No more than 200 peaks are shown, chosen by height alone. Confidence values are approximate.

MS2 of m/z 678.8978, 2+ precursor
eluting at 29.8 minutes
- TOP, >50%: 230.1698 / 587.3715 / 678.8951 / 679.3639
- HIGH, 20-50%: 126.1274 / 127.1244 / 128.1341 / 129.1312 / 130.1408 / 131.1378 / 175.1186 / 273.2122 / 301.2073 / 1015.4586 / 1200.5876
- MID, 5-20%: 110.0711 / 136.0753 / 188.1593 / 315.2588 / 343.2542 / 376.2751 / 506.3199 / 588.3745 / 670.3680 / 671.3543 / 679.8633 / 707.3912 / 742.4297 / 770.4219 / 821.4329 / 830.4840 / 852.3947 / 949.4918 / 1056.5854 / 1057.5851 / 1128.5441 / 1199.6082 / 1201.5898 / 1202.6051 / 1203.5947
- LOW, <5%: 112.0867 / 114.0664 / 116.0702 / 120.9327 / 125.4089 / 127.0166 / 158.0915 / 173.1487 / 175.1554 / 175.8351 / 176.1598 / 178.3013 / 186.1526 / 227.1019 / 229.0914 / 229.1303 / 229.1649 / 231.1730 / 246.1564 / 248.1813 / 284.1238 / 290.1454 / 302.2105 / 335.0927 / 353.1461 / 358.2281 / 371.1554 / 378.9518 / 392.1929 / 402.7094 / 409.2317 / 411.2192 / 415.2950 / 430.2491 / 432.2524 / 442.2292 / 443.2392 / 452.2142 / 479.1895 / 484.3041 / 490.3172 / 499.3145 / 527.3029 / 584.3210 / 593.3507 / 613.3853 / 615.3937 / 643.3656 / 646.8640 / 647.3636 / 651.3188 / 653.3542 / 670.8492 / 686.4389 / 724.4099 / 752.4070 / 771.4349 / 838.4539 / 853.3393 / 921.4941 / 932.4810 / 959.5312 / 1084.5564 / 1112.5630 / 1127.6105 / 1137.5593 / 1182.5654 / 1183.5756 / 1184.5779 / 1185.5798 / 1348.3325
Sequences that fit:
* [+229.1629]-APEGSVPNK[+229.1629] (very strong)
Modifications: a TMT 6/10/11-plex tag on the N-terminus and a TMT 6/10/11-plex tag on K9 | Molecular formula: C54[13C]8H103N13[15N]2O18 | Calculated mass: 1355.7815 Da | Precursor mass error: -0.3 ppm | Share of listed intensity explained: 56% | Precursor neutral mass: 1355.781 Da | Specificity: one end was not made by the enzyme
Explained peaks: 126.1274: tag reporter, 127.1244: tag reporter, 128.1341: tag reporter, 129.1312: tag reporter, 130.1408: tag reporter, 131.1378: tag reporter, 230.1698: cleaved tag, 231.1730: cleaved tag iso1, 273.2122: a1, 284.1238: int(PEG), 301.2073: b1, 302.2105: b1 iso1, 371.1554: int(PEGS), 376.2751: y1, 490.3172: y2, 527.3029: b3, 584.3210: b4, 587.3715: y3, 588.3745: y3 iso1, 671.3543: b5, 678.8951: parent++, 686.4389: y4, 742.4297: a6, 752.4070: b6-H2O, 770.4219: b6, 830.4840: y6, 959.5312: y7, 1056.5854: y8, 1057.5851: y8 iso1

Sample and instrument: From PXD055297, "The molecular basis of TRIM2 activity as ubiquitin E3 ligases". Species listed for the study: Homo sapiens and Mus musculus. The sample: method: TMT isobaric labelling, high pH reversed-phase fractionation, nanoLC-MS/MS DDA; fraction: fraction 10. Proteolysis was carried out with trypsin. Fragmentation: HCD.